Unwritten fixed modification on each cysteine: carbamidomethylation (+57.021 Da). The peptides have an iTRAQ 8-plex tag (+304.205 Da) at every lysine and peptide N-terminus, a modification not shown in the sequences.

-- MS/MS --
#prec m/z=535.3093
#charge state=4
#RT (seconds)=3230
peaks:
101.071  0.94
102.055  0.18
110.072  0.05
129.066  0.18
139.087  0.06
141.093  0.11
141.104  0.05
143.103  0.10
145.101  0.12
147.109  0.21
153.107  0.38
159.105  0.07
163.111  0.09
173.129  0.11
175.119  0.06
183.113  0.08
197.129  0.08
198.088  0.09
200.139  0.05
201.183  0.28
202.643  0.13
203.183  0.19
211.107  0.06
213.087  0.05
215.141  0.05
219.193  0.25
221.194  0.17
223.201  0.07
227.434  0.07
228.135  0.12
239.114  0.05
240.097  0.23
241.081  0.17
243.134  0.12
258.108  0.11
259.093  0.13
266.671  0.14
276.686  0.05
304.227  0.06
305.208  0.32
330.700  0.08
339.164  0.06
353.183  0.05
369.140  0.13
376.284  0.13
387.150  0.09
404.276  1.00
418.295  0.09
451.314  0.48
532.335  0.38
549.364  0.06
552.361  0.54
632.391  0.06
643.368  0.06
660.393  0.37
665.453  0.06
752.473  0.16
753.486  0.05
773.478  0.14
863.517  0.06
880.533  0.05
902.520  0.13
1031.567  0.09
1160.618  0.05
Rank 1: VQQLEEQVQSLTK
ID confidence: secure, 99%
Cleavages seen: 11 of 12; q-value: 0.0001; Measured neutral mass: 2137.208 Da
Fragment annotation: 101.071 is Q immonium, 102.055 is E immonium, 276.686 is y2^2+, 305.208 is tag ion, 369.140 is internal-EEQ-H2O, 376.284 is a1, 387.150 is internal-EEQ, 404.276 is b1, 451.314 is y1, 532.335 is b2, 552.361 is y2, 632.391 is a3, 643.368 is b3-NH3, 660.393 is b3, 665.453 is y3, 752.473 is y4, 773.478 is b4, 863.517 is y5-NH3, 880.533 is y5, 902.520 is b5, 1031.567 is b6

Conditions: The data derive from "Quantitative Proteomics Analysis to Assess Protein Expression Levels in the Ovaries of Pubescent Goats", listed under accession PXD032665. Sampled organism(s): Capra hircus. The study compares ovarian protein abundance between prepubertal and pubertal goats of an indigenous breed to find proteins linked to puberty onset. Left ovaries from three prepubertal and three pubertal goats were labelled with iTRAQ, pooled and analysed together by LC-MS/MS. Sample conditions: strain: Anhui white goat; material: ovary; itraq mix: prepubertal and pubertal ovaries. The peptides result from digestion with trypsin. Tandem mass spectra were obtained on Q Exactive HF.